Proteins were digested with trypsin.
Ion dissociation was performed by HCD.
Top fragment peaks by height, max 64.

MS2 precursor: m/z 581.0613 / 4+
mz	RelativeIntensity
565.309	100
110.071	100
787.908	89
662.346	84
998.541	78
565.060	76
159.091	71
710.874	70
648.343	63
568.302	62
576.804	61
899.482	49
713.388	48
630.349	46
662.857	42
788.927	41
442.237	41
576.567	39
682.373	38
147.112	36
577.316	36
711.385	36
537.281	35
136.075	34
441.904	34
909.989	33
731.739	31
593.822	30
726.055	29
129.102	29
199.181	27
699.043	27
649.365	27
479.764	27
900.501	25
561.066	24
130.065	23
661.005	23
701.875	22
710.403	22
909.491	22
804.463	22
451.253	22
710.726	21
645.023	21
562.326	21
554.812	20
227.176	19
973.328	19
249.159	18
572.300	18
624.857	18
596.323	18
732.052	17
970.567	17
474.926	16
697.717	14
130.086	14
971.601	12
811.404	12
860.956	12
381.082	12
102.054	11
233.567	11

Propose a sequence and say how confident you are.
ETLRNVWVHLDGPGVTRPM[+15.9949]K
How sure: 99%
Other contenders: n/a

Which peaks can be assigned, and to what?
102.054 [a1], 110.071 [Imm-H], 129.102 [y1-H2O], 130.086 [y1-NH3], 147.112 [y1], 159.091 [Imm-W], 441.904 [y12^3+], 442.237 [y8-H2O^2+], 451.253 [y8^2+], 474.926 [y13^3+], 479.764 [y9^2+], 537.281 [y10^2+], 565.060 [p-CH4SO^4+], 565.309 [p-CH4SO^4+ isotope], 568.302 [b9^2+], 576.567 [p-H2O^4+], 576.804 [p-NH3^4+], 593.822 [y11^2+], 596.323 [b5-H2O], 624.857 [b10^2+], 630.349 [y5-H2O], 648.343 [y5], 662.346 [y12^2+], 682.373 [b11^2+], 697.717 [y18^3+], 701.875 [b12-H2O^2+], 710.874 [b12^2+], 713.388 [b6], 787.908 [b14^2+], 899.482 [b7], 998.541 [b8]

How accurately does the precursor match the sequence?
The calculated m/z is 581.0600, so the error is +2.2 ppm.

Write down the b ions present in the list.
b6, b7, b8, b9, b10, b11, b12 and b14.

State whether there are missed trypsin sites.
Number missed: 1, directly after R4.

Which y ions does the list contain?
y1, y5, y8, y9, y10, y11, y12, y13 and y18.